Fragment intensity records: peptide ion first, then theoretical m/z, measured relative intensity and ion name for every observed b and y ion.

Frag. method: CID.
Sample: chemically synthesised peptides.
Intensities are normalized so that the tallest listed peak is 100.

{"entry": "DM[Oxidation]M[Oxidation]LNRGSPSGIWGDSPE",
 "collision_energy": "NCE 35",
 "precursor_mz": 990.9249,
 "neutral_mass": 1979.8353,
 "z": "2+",
 "productMz": [332.145, 410.105, 447.172, 504.194, 523.189, 637.232, 646.292, 690.273, 739.332, 767.842, 786.376, 793.333, 803.357, 825.356, 850.355, 859.894, 860.378, 868.872, 917.398, 933.411, 937.387, 947.411, 1034.439, 1044.463, 1121.471, 1131.495, 1178.493, 1188.517, 1291.577, 1344.618, 1458.661, 1477.656, 1534.678, 1571.745, 1649.705, 1718.780, 1736.737],
 "relInt": [10, 2, 4, 9, 1, 3, 2, 79, 4, 3, 1, 17, 6, 4, 10, 12, 31, 39, 10, 14, 100, 5, 2, 94, 21, 8, 5, 13, 98, 5, 6, 48, 6, 2, 17, 5, 29],
 "ion": ["y3", "b3", "y4", "y5", "b4", "b5", "b12(2+)", "y6", "b13(2+)", "b14(2+)", "y15(2+)", "b6", "y7", "b15(2+)", "b7", "y16(2+)", "y8", "b16(2+)", "b17(2+)", "y17(2+)", "b8", "y9", "b9", "y10", "b10", "y11", "b11", "y12", "b12", "y13", "y14", "b13", "b14", "y15", "b15", "y16", "b16"]}

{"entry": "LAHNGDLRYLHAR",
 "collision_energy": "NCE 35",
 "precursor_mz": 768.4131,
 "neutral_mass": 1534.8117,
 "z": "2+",
 "productMz": [246.156, 304.643, 322.187, 361.185, 383.215, 408.235, 436.230, 464.777, 493.252, 496.299, 522.291, 550.802, 577.309, 608.279, 645.839, 659.362, 676.353, 681.357, 711.871, 721.363, 815.464, 877.464, 928.548, 1040.527, 1043.574, 1100.596, 1153.611, 1214.639, 1290.670, 1361.707],
 "relInt": [2, 6, 9, 1, 7, 4, 5, 28, 3, 7, 2, 2, 4, 71, 7, 36, 21, 14, 5, 11, 3, 12, 100, 9, 2, 4, 12, 2, 7, 21],
 "ion": ["y2", "b6(2+)", "b3", "b7(2+)", "y3", "y6(2+)", "b4", "y7(2+)", "b5", "y4", "y8(2+)", "y9(2+)", "b10(2+)", "b6", "b11(2+)", "y5", "y11(2+)", "b12(2+)", "y12(2+)", "b7", "y6", "b8", "y7", "b9", "y8", "y9", "b10", "y10", "b11", "b12"]}

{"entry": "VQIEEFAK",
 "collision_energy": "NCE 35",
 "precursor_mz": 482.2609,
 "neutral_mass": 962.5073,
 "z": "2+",
 "productMz": [147.113, 218.150, 228.134, 312.155, 341.218, 365.218, 368.697, 432.727, 470.261, 494.261, 599.304, 623.304, 736.388, 746.372, 817.409, 864.446],
 "relInt": [1, 1, 36, 1, 7, 2, 1, 8, 1, 3, 1, 19, 100, 1, 2, 3],
 "ion": ["y1", "y2", "b2", "y5(2+)", "b3", "y3", "y6(2+)", "y7(2+)", "b4", "y4", "b5", "y5", "y6", "b6", "b7", "y7"]}